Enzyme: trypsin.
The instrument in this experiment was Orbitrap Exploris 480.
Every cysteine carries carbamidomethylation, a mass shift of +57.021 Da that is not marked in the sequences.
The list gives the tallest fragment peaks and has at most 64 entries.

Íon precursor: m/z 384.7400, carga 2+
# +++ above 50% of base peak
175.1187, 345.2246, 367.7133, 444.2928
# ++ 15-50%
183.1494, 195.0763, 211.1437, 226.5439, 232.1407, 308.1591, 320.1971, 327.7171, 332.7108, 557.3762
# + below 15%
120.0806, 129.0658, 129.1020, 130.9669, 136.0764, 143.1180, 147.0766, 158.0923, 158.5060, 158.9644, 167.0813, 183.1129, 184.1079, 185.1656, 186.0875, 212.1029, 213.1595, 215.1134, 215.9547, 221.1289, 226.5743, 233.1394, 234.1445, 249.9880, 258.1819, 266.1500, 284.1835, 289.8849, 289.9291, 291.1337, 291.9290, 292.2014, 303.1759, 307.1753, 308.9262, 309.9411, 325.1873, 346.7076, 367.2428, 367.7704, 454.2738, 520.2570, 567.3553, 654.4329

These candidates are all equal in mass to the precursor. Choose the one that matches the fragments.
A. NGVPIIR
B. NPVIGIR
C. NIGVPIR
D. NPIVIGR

D fits best. Matched fragment ions of the b and y series: 3 for A, 6 for B, 3 for C and 9 for D.

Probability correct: 99%
Fragment matches: y1-NH3 (158.0923), y1 (175.1187), int. PI-CO (183.1494), a2 (184.1079), int. IV-CO (185.1656), b2-NH3 (195.0763), int. PI (211.1437), b2 (212.1029), int. IV (213.1595), y2-NH3 (215.1134), y2 (232.1407), b3-H2O (307.1753), b3-NH3 (308.1591), b3 (325.1873), y6 2+ (327.7171), y3 (345.2246), y4 (444.2928), y5 (557.3762), y6 (654.4329)